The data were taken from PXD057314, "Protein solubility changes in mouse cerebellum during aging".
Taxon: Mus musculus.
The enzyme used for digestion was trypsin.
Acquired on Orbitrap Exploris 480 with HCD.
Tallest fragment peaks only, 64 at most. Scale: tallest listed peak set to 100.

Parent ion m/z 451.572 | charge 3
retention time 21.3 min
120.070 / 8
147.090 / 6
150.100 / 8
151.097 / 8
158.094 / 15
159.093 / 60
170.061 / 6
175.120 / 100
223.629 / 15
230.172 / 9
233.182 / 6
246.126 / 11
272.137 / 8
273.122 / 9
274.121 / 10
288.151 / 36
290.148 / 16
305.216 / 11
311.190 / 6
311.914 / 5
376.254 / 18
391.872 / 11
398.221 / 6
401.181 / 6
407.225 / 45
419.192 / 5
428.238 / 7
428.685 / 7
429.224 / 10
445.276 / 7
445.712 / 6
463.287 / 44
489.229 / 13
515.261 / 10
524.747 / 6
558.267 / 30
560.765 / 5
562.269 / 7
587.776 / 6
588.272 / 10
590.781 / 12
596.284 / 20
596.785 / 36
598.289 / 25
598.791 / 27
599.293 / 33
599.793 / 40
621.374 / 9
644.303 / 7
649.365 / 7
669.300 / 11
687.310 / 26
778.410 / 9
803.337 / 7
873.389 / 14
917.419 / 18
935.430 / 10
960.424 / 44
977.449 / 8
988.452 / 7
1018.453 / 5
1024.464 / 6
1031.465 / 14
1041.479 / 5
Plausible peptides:
1. (tmtpro)-ASWEERDR	99%
Modifications: a TMTpro tag on the N-terminus
From protein: Small ribosomal subunit protein mS22 (Mrps22, Q9CXW2)
Location: 183-190
Assigned peaks: 158.094 [y(1)-NH3]; 159.093 [immonium W]; 175.120 [y(1)]; 223.629 [y(3)^2]; 246.126 [internal SW-CO]; 272.137 [y(2)-H2O]; 273.122 [y(2)-NH3]; 274.121 [internal SW]; 288.151 [y(4)^2]; 290.148 [y(2)]; 305.216 [tag ion]; 376.254 [b(1)]; 401.181 [internal ERD]; 428.238 [y(3)-H2O]; 429.224 [y(3)-NH3]; 445.276 [b(2)-H2O]; 445.712 [y(6)^2]; 463.287 [b(2)]; 489.229 [y(7)^2]; 558.267 [y(4)-NH3]; 621.374 [a(3)]; 649.365 [b(3)]; 687.310 [y(5)-NH3]; 778.410 [b(4)]; 873.389 [y(6)-NH3]; 960.424 [y(7)-NH3]; 977.449 [y(7)]